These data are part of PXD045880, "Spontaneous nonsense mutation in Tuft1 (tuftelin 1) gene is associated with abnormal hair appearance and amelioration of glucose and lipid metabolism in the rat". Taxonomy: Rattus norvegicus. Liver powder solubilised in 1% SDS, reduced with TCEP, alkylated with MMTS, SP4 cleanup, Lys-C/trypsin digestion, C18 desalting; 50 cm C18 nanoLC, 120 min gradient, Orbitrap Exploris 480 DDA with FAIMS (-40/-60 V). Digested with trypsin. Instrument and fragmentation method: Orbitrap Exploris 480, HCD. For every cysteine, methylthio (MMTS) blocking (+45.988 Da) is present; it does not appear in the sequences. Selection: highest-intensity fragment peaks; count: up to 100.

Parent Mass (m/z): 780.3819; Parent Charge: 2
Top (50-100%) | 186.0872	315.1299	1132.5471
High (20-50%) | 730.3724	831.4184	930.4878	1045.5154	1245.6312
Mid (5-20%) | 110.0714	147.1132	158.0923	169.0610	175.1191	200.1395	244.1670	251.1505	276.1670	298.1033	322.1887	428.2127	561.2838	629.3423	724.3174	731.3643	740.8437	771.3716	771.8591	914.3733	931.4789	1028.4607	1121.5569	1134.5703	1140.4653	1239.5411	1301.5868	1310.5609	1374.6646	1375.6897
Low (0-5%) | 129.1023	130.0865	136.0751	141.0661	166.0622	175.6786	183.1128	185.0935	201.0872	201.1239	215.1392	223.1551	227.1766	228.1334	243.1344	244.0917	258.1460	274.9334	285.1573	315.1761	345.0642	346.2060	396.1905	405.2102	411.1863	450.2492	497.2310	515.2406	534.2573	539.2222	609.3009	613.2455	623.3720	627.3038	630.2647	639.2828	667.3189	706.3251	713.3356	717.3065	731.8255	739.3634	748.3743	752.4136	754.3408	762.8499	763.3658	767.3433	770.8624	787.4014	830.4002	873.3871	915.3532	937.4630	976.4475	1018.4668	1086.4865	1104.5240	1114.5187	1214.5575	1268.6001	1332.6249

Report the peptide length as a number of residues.
14 residues.

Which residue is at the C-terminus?
Residue: arginine (R).

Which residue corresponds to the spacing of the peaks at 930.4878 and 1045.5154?
Observed 115.0276, residue mass 115.0269, matched to aspartate (D).

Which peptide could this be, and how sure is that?
NAEISDVTPVEETR (prob. 99%)

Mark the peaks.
{"y10+": 1132.5471, "b2+": 186.0872, "b3+": 315.1299, "y6+": 730.3724, "y7+": 831.4184, "y11+": 1245.6312, "y8+": 930.4878, "y9+": 1045.5154, "a2+": 158.0923, "p-H2O++": 771.3716, "b4+": 428.2127, "p-NH3++": 771.8591, "y12+": 1374.6646, "b3-NH3+": 298.1033, "y1+": 175.1191, "b2-NH3+": 169.0610, "y2+": 276.1670, "b6+": 630.2647, "b5+": 515.2406, "internal-EI-CO": 215.1392, "internal-AE": 201.0872, "y4+": 534.2573, "internal-IS": 201.1239, "b5-H2O+": 497.2310, "internal-EI": 243.1344, "y3+": 405.2102, "internal-IS-H2O": 183.1128, "b6-NH3+": 613.2455, "b4-NH3+": 411.1863}

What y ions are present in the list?
y1, y2, y3, y4, y6, y7, y8, y9, y10, y11 and y12.

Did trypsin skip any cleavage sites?
None.